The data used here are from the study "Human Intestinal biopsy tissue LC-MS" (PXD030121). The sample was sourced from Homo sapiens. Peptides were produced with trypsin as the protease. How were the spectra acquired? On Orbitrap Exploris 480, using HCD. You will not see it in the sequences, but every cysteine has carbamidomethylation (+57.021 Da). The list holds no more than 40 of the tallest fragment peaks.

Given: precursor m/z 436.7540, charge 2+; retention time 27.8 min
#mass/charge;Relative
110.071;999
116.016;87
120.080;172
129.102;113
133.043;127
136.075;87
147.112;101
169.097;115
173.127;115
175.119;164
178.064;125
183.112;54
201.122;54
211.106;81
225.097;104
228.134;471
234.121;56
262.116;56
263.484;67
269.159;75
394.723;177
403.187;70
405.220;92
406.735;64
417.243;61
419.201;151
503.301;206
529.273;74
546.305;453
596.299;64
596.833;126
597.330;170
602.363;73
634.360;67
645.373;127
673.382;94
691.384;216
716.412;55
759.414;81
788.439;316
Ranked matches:
1) LNVPK[Carbamyl]MK: good, 90%
Calculated monoisotopic mass: 871.4950 Da | Precursor mass error: -1.7 ppm | Share of listed intensity explained: 25% | Backbone bonds with an ion: 4 of 6 | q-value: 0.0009 | Species: Homo sapiens | Observed mass: 871.493 Da | Residues the ladder does not order: P4-M6
Annotation: 129.102 y1-H2O, 147.112 y1, 211.106 b2-NH3, 228.134 b2, 529.273 y4-NH3, 546.305 y4, 645.373 y5, 759.414 y6